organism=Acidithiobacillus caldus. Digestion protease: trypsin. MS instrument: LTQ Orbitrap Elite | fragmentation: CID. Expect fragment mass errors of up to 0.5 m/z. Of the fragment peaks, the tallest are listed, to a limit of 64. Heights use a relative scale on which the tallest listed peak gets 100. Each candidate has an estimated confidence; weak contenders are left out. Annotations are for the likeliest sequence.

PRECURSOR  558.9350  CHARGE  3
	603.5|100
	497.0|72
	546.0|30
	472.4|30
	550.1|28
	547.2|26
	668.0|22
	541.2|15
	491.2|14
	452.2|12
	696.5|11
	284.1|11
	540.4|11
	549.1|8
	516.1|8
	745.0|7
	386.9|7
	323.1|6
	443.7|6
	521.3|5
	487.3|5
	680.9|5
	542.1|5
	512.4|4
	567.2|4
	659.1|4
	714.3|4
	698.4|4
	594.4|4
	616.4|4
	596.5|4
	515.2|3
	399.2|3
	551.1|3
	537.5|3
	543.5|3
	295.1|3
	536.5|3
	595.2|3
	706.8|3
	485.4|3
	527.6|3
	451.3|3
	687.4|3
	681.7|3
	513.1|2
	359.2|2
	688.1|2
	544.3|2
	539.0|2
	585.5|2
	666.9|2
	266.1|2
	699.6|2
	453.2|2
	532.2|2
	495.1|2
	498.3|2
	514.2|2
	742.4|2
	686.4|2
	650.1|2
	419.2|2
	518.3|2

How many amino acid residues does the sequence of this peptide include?
It has 15 residues.

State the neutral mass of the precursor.
1673.783 Da, i.e. (m/z − 1.00728) × 3.

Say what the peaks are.
y3 +IAR	359.2
y4 +Q	487.3
y5 +E	616.4
y8++ +GNR	472.4
y9++ +F	546.0
y10++ +D	603.5
y11++ +E	668.0
y12++ +G	696.5
y13+++ +P	497.0
b3 +EGP	284.1
b9++ or b5-H2O	452.2

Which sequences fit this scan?
EGPGEDFGNREQIAR
Posterior probability: 0.99
Alternatives: none found

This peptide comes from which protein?
Chaperone protein HtpG (htpG, A0A1E7YLV1), residues 384 to 398.

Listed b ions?
b3.

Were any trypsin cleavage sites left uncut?
Yes, 1; the enzyme did not cut after R10.